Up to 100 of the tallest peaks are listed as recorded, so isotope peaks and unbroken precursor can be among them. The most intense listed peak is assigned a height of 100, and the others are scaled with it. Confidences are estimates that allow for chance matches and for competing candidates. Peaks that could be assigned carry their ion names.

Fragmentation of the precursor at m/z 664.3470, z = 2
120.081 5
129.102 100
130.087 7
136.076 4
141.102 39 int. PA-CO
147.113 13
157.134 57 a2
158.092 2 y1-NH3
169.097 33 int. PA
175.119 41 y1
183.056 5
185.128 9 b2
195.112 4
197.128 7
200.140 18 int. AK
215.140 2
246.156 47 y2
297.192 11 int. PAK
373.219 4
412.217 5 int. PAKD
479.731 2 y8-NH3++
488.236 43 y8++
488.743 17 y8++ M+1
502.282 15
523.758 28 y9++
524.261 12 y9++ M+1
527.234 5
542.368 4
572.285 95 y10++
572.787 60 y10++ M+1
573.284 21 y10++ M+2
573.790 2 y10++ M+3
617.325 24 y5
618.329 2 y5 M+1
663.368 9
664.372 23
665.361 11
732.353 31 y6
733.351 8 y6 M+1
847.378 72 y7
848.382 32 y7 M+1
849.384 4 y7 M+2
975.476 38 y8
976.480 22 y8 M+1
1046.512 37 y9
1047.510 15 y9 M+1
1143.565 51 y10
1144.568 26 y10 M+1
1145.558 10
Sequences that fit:
1. ALPAKDDEIEAR (confidence 99%)
Modified residues: none
Formula: C56H94N16O21
Theoretical neutral mass: 1326.6779 Da
Error: +1.1 ppm
Precursor neutral mass: 1326.679 Da
Order not shown by the fragments: A1-L2, E8-E10

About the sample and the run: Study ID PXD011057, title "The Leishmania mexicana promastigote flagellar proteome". Derived from Leishmania mexicana MHOM/GT/2001/U1103. Proteolytic enzyme: trypsin. MS/MS acquired on Q Exactive.